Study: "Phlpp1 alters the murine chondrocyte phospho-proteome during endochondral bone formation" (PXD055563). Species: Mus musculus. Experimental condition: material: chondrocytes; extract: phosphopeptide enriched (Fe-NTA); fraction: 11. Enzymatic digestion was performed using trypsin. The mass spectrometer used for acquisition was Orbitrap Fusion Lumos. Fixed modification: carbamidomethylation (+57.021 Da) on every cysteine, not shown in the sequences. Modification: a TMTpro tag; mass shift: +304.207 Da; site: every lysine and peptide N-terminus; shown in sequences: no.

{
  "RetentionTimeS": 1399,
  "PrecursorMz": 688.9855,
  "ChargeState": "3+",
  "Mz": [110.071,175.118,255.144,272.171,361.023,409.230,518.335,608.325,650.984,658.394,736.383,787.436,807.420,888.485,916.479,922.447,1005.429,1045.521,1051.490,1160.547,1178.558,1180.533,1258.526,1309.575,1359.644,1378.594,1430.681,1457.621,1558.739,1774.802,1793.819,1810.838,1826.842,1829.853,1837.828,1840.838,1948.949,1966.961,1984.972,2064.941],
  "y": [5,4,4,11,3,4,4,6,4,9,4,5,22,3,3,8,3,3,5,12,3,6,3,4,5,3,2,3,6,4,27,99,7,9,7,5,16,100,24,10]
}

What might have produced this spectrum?
GRAS(ph)EEEDAQAQHPR (firm)

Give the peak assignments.
110.071 H immonium
175.118 y1+
255.144 y2-NH3+
272.171 y2+
409.230 y3+
518.335 b2+
608.325 y5+
658.394 b4-H3PO4+
736.383 y6+
787.436 b5-H3PO4+
807.420 y7+
916.479 b6-H3PO4+
922.447 y8+
1045.521 b7-H3PO4+
1051.490 y9+
1160.547 b8-H3PO4+
1180.533 y10+
1258.526 b8+
1309.575 y11+
1359.644 b10-H3PO4+
1378.594 y12-H3PO4+
1430.681 b11-H3PO4+
1457.621 b10+
1558.739 b12-H3PO4+
2064.941 precursor+

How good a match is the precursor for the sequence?
Taking 688.9855 as the calculated m/z, the error equals 0.0 ppm.

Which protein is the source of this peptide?
Ankyrin repeat domain-containing protein 11 (Ankrd11, E9Q4F7), residues 2351 to 2365.

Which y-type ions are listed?
y1, y2, y3, y5, y6, y7, y8, y9, y10 and y11.